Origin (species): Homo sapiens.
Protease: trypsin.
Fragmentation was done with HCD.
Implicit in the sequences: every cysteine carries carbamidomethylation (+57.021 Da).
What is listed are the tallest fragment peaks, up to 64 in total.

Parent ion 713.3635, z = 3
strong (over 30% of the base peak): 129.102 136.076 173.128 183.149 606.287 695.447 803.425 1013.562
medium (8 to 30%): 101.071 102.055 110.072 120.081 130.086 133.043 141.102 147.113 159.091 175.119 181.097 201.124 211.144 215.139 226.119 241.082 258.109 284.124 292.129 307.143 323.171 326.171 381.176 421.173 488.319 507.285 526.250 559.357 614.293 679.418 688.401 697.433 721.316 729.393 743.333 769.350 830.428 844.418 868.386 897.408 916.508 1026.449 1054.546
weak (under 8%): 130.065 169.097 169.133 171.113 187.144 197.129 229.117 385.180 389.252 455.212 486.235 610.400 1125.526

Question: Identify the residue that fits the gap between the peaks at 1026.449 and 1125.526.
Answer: Spacing 99.077 -> valine (V), residue mass 99.068.

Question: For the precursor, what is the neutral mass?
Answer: Using (m/z − 1.00728) × 3, the mass is 2137.069 Da.

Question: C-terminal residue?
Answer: Residue: arginine (R).

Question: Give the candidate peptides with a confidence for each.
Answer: PADPPQYQEVPLDEAVTLR
Reliability: 0.99

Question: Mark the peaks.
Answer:
101.071 imm. Q
102.055 imm. E
136.076 imm. Y
141.102 a2
169.097 b2
169.133 int. VP-CO
171.113 int. AV
173.128 int. VT-CO
175.119 y1
183.149 int. PL-CO
187.144 int. TL-CO
197.129 int. VP
201.124 int. VT
211.144 int. PL
215.139 int. TL
226.119 int. PQ
229.117 int. EV
258.109 int. QE
284.124 b3
292.129 int. QY
323.171 int. PPQ
326.171 int. EVP
381.176 b4
389.252 y3
421.173 int. YQE
455.212 int. PLDE
486.235 int. PPQY
488.319 y4
507.285 y9++
526.250 int. PLDEA
559.357 y5
606.287 b6
614.293 int. PPQYQ
688.401 y6
743.333 int. PPQYQE
769.350 b7
803.425 y7
897.408 b8
916.508 y8
1013.562 y9
1026.449 b9
1125.526 b10

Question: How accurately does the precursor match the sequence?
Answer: Error in ppm: -0.2 (calculated m/z 713.3637).

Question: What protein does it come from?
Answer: Transmembrane protein 132A (TMEM132A, Q24JP5), residues 241 to 259.

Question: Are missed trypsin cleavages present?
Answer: No site was missed.